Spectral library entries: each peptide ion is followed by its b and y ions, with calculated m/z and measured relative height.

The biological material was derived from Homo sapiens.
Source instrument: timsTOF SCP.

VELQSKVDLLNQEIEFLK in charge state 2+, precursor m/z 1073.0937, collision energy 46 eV
260.197 52 y2
407.265 31 y3
470.261 46 b4
536.308 74 y4
557.293 46 b5
649.392 25 y5
685.388 30 b6
778.435 45 y6
784.456 100 b7
899.483 40 b8
906.493 52 y7
1012.567 43 b9
1020.536 64 y8
1125.651 57 b10
1133.620 15 y9
1361.731 17 y11

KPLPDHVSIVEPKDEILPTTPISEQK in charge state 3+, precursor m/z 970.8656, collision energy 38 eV
491.246 98 y4
656.867 48 b12^2
701.383 56 y6
848.462 90 y15^2
899.491 100 b16^2
956.033 43 b17^2
1000.531 55 y9
1062.575 35 y19^2
1086.631 46 b10
1113.615 43 y10
1318.713 55 b24^2

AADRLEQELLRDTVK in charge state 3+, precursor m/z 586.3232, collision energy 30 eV
246.181 31 y2
309.682 93 y5^2
347.229 46 y3
414.210 59 b4
422.766 88 y7^2
487.287 87 y8^2
527.294 35 b5
615.838 69 y10^2
648.357 73 b11^2
656.336 92 b6
705.870 100 b12^2
731.441 38 y6
750.431 78 y12^2
756.394 65 b13^2
784.395 14 b7
805.928 74 b14^2
843.463 9 y14^2
844.525 16 y7
913.437 49 b8
973.568 58 y8

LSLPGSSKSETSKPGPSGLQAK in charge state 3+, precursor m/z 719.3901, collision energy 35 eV
314.207 38 b3
346.208 33 y3
427.740 100 y9^2
491.788 81 y10^2
585.828 77 y12^2
603.346 36 y6
651.849 35 b13^2
700.399 33 y7
757.420 35 y8
770.441 6 b8
854.473 15 y9
873.455 56 y18^2
921.981 50 y19^2
1022.039 64 y21^2
1302.690 37 b13

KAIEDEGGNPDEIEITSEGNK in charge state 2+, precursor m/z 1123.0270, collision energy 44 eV
534.252 69 y5
557.293 98 b5
635.299 100 y6
748.384 76 y7
800.378 63 b8

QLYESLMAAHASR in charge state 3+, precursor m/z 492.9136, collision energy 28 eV
306.664 67 y6^2
333.188 67 y3
372.185 73 y7^2
470.247 34 y4
472.243 65 y9^2
536.764 86 y10^2
541.284 100 y5
612.321 6 y6
618.296 25 y11^2
743.362 79 y7
856.446 43 y8
943.478 53 y9
1072.520 32 y10

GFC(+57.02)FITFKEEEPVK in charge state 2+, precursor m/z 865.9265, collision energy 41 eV
343.234 89 y3
365.128 100 b3
472.277 72 y4
512.196 79 b4
601.319 74 y5
625.280 22 b5
726.328 43 b6
730.362 82 y6
858.457 88 y7
873.396 61 b7
1005.525 57 y8
1106.573 57 y9
1219.657 49 y10
1366.725 34 y11

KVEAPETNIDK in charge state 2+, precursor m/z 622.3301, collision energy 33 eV
262.140 90 y2
590.314 67 y5
719.357 60 y6
816.410 100 y7
869.436 8 b8
887.447 68 y8
982.520 36 b9
1016.490 70 y9
1115.558 18 y10